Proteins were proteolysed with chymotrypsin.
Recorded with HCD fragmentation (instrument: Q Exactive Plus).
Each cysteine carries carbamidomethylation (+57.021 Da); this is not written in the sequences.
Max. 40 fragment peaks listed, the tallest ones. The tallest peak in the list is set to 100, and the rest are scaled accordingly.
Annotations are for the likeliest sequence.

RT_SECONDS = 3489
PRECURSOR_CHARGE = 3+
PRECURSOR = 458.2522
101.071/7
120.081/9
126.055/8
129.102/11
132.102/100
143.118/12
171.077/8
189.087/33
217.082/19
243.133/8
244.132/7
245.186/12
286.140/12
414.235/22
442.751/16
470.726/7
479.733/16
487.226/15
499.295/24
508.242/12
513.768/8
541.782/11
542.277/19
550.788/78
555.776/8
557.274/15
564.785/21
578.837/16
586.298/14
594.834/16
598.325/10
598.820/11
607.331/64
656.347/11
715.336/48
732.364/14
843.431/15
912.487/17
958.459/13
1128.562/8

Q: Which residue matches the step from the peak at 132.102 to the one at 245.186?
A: The separation is 113.084, consistent with leucine or isoleucine (L/I) at residue mass 113.084.

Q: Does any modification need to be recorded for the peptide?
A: No, none.

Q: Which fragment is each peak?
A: 132.102 y1 | 189.087 a2 | 217.082 b2 | 245.186 y2 | 286.140 internal DGL | 414.235 internal KDGL | 470.726 b8-H2O++ | 479.733 b8++ | 487.226 b4 | 508.242 b9++ | 555.776 b10-H2O++ | 564.785 b10++ | 578.837 y10++ | 586.298 b5 | 715.336 b6 | 843.431 b7 | 958.459 b8 | 1128.562 b10

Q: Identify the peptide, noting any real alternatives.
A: SENRVEKDGLIL, 0.99

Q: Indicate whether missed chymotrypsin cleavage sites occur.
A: The number of missed sites is 1: after L10.